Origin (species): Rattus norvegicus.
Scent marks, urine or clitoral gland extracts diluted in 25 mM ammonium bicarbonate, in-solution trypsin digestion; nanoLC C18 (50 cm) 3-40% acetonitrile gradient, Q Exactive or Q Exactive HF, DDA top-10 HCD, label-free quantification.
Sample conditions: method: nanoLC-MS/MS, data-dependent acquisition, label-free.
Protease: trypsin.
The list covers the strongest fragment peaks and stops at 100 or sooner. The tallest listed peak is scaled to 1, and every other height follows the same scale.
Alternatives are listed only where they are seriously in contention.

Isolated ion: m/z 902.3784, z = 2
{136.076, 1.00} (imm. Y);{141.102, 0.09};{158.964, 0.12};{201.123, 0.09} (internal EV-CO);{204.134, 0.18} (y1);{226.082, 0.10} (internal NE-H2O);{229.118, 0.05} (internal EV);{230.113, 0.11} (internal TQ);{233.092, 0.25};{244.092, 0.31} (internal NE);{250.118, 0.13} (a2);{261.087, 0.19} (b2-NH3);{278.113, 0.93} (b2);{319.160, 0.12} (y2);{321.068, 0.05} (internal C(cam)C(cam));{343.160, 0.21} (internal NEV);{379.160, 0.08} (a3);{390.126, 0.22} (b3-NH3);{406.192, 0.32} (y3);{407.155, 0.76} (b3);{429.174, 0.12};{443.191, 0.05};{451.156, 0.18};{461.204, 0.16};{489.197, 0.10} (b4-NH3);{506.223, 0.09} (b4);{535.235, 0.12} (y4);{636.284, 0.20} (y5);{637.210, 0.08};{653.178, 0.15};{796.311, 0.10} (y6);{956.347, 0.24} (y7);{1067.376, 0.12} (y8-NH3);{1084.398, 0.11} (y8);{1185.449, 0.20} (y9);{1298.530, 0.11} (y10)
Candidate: YNEVLTQC(cam)C(cam)TESDK(cam)
Confidence in the match: 0.60
Other possibilities: YNEVLTQC(cam)C(cam)TESD(cam)K (0.15)
The fragments leave the site open.
Observed mass: 1802.742 Da